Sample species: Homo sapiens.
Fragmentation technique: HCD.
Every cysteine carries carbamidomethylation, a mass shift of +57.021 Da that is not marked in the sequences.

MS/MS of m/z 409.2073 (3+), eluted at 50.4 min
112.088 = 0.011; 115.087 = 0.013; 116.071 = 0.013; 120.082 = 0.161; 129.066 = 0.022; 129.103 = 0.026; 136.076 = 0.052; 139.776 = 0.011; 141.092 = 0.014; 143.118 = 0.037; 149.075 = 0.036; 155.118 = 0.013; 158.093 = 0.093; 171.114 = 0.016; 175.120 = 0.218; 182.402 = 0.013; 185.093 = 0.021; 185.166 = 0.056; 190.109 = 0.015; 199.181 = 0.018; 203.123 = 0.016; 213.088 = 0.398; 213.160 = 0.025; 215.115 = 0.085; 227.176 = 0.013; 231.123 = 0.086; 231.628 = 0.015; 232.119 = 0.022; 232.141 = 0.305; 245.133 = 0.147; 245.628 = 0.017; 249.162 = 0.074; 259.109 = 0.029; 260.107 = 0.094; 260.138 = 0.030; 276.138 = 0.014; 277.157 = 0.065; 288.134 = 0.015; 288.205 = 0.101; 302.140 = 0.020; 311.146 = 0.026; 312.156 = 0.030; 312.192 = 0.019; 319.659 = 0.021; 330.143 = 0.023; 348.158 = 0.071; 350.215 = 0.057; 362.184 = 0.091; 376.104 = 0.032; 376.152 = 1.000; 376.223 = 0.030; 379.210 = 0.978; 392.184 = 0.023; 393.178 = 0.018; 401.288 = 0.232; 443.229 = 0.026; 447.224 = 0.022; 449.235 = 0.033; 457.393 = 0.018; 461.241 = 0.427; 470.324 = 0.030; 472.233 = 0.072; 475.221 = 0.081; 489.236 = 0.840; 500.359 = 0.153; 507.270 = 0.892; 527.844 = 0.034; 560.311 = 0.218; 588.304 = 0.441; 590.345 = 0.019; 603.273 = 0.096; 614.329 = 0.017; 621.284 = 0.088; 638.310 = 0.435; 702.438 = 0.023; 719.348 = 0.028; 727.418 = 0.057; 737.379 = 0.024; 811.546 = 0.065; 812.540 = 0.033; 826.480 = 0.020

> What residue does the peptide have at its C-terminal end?
Arginine, R.

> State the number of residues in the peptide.
A total of 10 residues.

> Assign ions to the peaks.
175.12 [y1] | 232.14 [y2] | 379.21 [y3] | 190.11 [y3²⁺] | 507.27 [y4] | 638.31 [y5] | 319.66 [y5²⁺] | 737.38 [y6] | 213.09 [b2] | 376.15 [b3] | 489.24 [b4] | 588.30 [b5] | 719.35 [b6] | 158.09 [y1-NH3] | 215.12 [y2-NH3] | 362.18 [y3-NH3] | 245.63 [y4-NH3²⁺] | 621.28 [y5-NH3] | 311.15 [y5-NH3²⁺] | 185.09 [a2] | 348.16 [a3] | 461.24 [a4] | 560.31 [a5] | 185.17 [int(IV-CO)] | 213.16 [int(IV)] | 249.16 [int(YI-CO)] | 260.11 [int(MQ)] | 276.14 [int(QF)] | 277.16 [int(YI)] | 376.22 [int(YIV)] | 392.18 [int(DYI)] | 112.09 [Imm-R-NH3] | 120.08 [Imm-F] | 136.08 [Imm-Y]

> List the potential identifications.
PDYIVMQFGR
Reliability: 99%
Close rivals: none close

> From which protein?
Tubby-related protein 3 (TULP3, O75386), residues 399 to 408; number of other genes with the same peptide: 1.

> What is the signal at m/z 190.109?
You are looking at y3²⁺ at m/z 190.109, which corresponds to the last 3 residues (FGR), charge 2+.

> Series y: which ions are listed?
y1, y2, y3, y4, y5 and y6.